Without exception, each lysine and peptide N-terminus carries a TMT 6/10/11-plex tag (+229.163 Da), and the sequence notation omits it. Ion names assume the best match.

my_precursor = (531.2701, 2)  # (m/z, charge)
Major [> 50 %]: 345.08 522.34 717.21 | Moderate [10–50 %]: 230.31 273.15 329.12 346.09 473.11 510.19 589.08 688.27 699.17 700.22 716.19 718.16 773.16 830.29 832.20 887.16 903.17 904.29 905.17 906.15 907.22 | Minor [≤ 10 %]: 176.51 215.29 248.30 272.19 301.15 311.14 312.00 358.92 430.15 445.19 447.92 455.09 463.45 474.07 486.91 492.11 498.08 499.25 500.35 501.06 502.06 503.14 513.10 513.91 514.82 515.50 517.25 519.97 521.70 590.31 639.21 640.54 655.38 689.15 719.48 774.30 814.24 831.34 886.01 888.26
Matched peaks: 346.09 is y4, 589.08 is y6, 717.21 is y7, 345.08 is b1, 473.11 is b2, 716.19 is b4, 773.16 is b5, 830.29 is b6, 887.16 is b7, 329.12 is y4-NH3, 700.22 is y7-NH3, 455.09 is b2-H2O, 513.10 is b3-NH3, 699.17 is b4-NH3, 445.19 is a2, 688.27 is a4, 522.34 is prec-H2O++, 474.07 is b2 iso1, 718.16 is y7 iso1, 774.30 is b5 iso1, 831.34 is b6 iso1, 888.26 is b7 iso1
Putative peptide: DQGWGGGR 0.98
Modified residues: only the fixed ones
Molecular formula: C42[13C]4H69N14[15N]O14
Calculated monoisotopic mass: 1060.5253 Da
Mass error: +0.3 ppm
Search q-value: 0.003
Source protein: Trinucleotide repeat-containing gene 6B protein (TNRC6B, Q9UPQ9)
Species: Homo sapiens

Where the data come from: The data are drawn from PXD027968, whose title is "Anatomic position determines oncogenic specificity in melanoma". The sample was sourced from Homo sapiens. Conditions of this sample: strain: WM3918; material: melanoma cells; genotype: CRKL overexpression; extract: anti-V5 immunoprecipitation; multiplexed groups: V5-tagged CRKL bait (6 replicates) and untagged CRKL control (5 replicates). Digest: trypsin. Spectra were recorded on Orbitrap Fusion Lumos using CID fragmentation. Fragments were measured at unit resolution, so match them within 0.5 m/z.